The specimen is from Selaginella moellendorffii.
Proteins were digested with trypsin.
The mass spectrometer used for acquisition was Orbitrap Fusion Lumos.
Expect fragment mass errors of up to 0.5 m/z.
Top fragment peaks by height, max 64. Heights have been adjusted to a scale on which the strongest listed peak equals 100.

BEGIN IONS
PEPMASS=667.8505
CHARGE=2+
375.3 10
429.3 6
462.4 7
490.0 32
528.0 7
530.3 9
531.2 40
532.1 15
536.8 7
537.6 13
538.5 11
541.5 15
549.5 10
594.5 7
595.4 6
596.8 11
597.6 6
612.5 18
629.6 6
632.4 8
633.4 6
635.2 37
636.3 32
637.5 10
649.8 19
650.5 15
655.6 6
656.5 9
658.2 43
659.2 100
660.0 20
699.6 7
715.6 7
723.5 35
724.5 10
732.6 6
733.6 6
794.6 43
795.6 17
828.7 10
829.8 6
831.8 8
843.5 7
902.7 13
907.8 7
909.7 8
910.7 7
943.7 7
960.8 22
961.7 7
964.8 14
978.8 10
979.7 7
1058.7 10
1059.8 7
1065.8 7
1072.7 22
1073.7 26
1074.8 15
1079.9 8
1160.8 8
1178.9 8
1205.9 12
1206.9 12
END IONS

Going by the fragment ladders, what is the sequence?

Precursor at m/z 667.8505 and 2+, hence neutral mass 1333.686 Da.

y fragments, read from the C-terminus, starting with one water and one proton (19.018):
y(n) 375.3: +356.3 = residues left unassigned
y(n) 462.4: +87.1 = S
y(n) 549.5: +87.1 = S
y(n) 723.5: +174.0 = possibly A + C, or S + S (order not shown)
y(n) 794.6: +71.1 = A
y(n) 907.8: +113.2 = L/I
y(n) 964.8: +57.0 = G
y(n) 1079.9: +115.1 = D
Intact peptide (MH+) less the final y ion: 254.8 = possibly R + V (order not shown)

b series, N-terminal residue first, counted from a proton (1.007):
b(n) 541.5: +540.5 = residues left unassigned
b(n) 612.5: +71.0 = A
b(n) 699.6: +87.1 = S
b(n) 960.8: +261.2 = possibly F + N, or M(+15.99) + N (order not shown)
b(n) 1160.8: +200.0 = possibly A + E, or C + P, or L/I + S, or T + V (order not shown)
Going from the last b ion to the whole peptide (MH+ minus water): 155.9 = R

Joining the ladders at b 699.6 and y 549.5: 86.6 = S

Together the steps give <gap 254.8>DGLASSSS<gap 200.0>R, with each open stretch written as its mass. L stands for leucine or isoleucine, which have the same mass.

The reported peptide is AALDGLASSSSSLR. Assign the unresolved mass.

Gap 254.8 -> AAL (255.158)
Gap 200.0 -> SL (200.116)
The whole peptide comes to 1333.684 Da, against 1333.686 measured.

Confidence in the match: 99%
Peak assignments: 375.3 y3 | 462.4 y4 | 549.5 y5 | 723.5 y7 | 794.6 y8 | 907.8 y9 | 964.8 y10 | 1079.9 y11 | 541.5 b6 | 612.5 b7 | 699.6 b8 | 960.8 b11 | 1160.8 b13 | 594.5 b7-H2O | 659.2 p-H2O^2+ | 724.5 y7 isotope | 795.6 y8 isotope | 961.7 b11 isotope